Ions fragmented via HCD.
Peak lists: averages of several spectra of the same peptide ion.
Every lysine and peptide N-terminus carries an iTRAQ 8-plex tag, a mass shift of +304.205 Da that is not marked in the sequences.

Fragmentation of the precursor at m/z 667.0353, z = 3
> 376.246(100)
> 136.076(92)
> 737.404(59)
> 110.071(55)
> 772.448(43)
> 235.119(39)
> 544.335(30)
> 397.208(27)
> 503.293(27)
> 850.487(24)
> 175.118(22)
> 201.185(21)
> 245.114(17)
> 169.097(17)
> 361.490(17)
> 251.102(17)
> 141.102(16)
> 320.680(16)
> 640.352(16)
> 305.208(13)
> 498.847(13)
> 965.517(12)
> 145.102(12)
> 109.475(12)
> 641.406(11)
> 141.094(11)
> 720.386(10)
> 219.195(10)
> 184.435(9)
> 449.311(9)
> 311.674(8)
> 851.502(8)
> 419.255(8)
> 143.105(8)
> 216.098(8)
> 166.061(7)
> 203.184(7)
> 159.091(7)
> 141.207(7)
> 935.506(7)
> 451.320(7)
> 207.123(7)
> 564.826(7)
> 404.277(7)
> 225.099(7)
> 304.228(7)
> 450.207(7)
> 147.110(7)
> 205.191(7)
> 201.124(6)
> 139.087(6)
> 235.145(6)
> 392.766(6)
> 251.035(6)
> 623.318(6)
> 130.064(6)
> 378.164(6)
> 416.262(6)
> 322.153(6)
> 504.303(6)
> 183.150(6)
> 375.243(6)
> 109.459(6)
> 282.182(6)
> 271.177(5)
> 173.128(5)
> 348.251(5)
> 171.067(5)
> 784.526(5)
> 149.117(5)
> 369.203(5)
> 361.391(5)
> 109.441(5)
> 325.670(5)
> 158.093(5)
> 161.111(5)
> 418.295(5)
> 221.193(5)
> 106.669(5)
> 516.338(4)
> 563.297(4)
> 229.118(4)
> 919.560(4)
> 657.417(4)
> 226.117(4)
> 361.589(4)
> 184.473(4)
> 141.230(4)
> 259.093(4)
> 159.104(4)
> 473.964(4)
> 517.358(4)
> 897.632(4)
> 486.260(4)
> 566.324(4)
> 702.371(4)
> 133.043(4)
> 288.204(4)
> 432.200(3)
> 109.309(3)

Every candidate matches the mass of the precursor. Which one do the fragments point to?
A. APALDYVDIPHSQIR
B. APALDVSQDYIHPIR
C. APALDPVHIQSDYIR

Best fit: A

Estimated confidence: near certain, 99%
Annotation: 110.071 = Imm-H | 136.076 = Imm-Y | 141.102 = internal PA-CO | 158.093 = y1-NH3 | 169.097 = internal PA | 175.118 = y1 | 201.124 = internal LD-CO | 207.123 = internal PH-CO | 216.098 = internal SQ | 225.099 = internal HS | 229.118 = internal LD | 235.119 = internal PH | 271.177 = y2-NH3 | 282.182 = internal PAL | 288.204 = y2 | 305.208 = tag ion | 311.674 = y5-H2O(2+) | 320.680 = y5(2+) | 322.153 = internal PHS | 348.251 = a1 | 369.203 = y6(2+) | 376.246 = b1 | 378.164 = internal DYV | 397.208 = internal PALD | 416.262 = y3 | 450.207 = internal PHSQ | 486.260 = y4-NH3 | 503.293 = y4 | 504.303 = y4 isotope | 516.338 = a3 | 544.335 = b3 | 563.297 = internal PHSQI | 623.318 = y5-NH3 | 640.352 = y5 | 657.417 = b4 | 720.386 = y6-NH3 | 737.404 = y6 | 772.448 = b5 | 850.487 = y7 | 851.502 = y7 isotope | 935.506 = b6 | 965.517 = y8